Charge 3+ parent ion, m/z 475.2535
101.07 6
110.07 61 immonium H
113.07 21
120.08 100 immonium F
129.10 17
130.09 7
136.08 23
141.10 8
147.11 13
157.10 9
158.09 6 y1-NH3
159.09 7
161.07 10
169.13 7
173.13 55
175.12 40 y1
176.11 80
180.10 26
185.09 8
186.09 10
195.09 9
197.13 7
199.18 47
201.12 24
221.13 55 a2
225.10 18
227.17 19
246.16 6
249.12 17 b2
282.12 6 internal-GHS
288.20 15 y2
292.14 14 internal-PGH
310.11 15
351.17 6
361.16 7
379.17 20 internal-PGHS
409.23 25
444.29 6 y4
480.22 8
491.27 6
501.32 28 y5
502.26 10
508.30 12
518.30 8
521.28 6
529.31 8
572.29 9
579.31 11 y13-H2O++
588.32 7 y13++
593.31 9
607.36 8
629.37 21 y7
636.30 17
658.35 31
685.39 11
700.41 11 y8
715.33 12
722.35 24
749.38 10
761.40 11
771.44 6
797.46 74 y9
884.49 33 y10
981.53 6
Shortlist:
  FTPGHSPAGAGGVIR [99%]
Elemental formula: C63H98N20O18
Mass error: +1.3 ppm
Cleavages seen: 9 of 14
Protein: Kinesin heavy chain 73, isoform D (Khc-73, A0A0B4KG24)
Order not shown by the fragments: F1-T2, P3-H5, G9-A10, G12-V13

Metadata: The biological material was derived from Drosophila melanogaster. Proteins were digested with trypsin. Fragmentation by HCD; spectra measured on Q Exactive.